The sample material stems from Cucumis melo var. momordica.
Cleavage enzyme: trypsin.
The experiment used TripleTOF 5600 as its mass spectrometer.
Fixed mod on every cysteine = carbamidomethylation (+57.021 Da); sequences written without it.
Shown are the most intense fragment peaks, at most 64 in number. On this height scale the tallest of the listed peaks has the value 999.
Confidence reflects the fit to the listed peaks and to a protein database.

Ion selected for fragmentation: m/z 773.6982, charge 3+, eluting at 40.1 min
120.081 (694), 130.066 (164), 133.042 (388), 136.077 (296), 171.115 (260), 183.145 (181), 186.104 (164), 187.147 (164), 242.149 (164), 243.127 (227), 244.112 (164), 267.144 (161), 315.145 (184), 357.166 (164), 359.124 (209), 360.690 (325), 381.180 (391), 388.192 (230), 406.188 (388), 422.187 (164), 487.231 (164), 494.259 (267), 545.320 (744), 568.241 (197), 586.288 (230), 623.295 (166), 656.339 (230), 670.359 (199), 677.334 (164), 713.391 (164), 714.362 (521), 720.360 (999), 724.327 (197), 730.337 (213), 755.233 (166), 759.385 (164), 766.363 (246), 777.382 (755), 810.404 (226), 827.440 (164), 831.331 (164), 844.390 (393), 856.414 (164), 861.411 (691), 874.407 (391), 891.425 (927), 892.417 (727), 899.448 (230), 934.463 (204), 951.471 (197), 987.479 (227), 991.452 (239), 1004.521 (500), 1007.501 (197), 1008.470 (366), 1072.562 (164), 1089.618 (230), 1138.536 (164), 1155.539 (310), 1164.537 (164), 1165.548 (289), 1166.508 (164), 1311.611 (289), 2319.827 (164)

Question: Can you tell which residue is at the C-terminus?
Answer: That is lysine (K).

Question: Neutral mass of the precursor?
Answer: (m/z − 1.00728) × 3 = 2318.073 Da.

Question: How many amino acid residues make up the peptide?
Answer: Number of residues: 21.

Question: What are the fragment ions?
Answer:
  381.18 y3
  494.26 y4
  623.30 y5
  720.36 y6
  360.69 y6++
  777.38 y7
  891.43 y8
  1004.52 y9
  1164.54 y10
  1311.61 y11
  171.12 b2
  242.15 b3
  586.29 b6
  861.41 b9
  1008.47 b10
  1155.54 b11
  759.39 y7-H2O
  874.41 y8-NH3
  987.48 y9-NH3
  844.39 b9-NH3
  991.45 b10-NH3
  1138.54 b11-NH3
  120.08 immonium F
  133.04 immonium C(cam)

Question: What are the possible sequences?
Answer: AVANETGAFFFCINGPEIM(ox)SK
Certainty: 99%

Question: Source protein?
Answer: Cell division cycle protein 48-like protein (E5676_scaffold202G00210, A0A5A7VA04), residues 261 to 281 (shared; other genes: 1).

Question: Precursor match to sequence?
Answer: A theoretical m/z of 773.6977 puts the error at +0.7 ppm.

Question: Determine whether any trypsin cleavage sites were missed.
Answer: It has none.